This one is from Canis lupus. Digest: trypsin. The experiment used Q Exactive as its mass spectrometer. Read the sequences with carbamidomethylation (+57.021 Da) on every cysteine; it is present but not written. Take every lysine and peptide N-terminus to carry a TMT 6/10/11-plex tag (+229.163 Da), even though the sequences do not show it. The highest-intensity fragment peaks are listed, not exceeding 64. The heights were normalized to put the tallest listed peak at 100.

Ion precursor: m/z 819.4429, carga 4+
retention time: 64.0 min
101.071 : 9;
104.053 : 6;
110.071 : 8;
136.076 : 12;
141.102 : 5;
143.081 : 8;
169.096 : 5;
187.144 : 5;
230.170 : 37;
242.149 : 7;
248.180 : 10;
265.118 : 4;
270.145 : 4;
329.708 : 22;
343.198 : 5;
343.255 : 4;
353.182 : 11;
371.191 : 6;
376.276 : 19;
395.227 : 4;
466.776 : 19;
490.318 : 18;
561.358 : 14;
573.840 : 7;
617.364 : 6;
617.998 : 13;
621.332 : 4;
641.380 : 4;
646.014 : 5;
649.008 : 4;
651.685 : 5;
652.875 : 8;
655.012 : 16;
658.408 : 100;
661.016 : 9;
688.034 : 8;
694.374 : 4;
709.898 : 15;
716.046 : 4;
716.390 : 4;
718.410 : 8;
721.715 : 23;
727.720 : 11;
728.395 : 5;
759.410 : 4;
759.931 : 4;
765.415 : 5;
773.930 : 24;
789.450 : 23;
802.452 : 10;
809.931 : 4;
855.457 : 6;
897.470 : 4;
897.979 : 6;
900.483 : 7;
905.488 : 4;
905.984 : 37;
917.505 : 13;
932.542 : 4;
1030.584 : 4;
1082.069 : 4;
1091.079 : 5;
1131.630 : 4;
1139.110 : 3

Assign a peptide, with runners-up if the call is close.
EKTDLTSANQYM[Oxidation]STVTIQMPANK
Estimated confidence: 90%
Could also be: none

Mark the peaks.
658.41 is y4; 230.17 is cleaved tag; 773.93 is b10 2+; 789.45 is y5; 329.71 is y4 2+; 376.28 is y1; 466.78 is b4 2+; 490.32 is y2; 709.90 is b9 2+; 561.36 is y3; 917.51 is y6; 136.08 is immonium Y; 101.07 is immonium Q; 652.88 is b8 2+; 573.84 is b6 2+; 242.15 is IQ internal; 900.48 is y6-NH3; 617.36 is b7 2+; 855.46 is b11 2+; 104.05 is immonium M; 141.10 is PA-CO internal; 343.20 is TIQ internal; 169.10 is PA internal; 765.42 is b10-NH3 2+; 1131.63 is y8; 641.38 is y4-NH3; 1030.58 is y7; 932.54 is b4; 395.23 is y5 2+

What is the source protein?
Complement C3 (C3, A0A8C0NYP3), residues 122 to 144.

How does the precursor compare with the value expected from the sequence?
That is an error of +7.1 ppm, since the calculated m/z is 819.4371.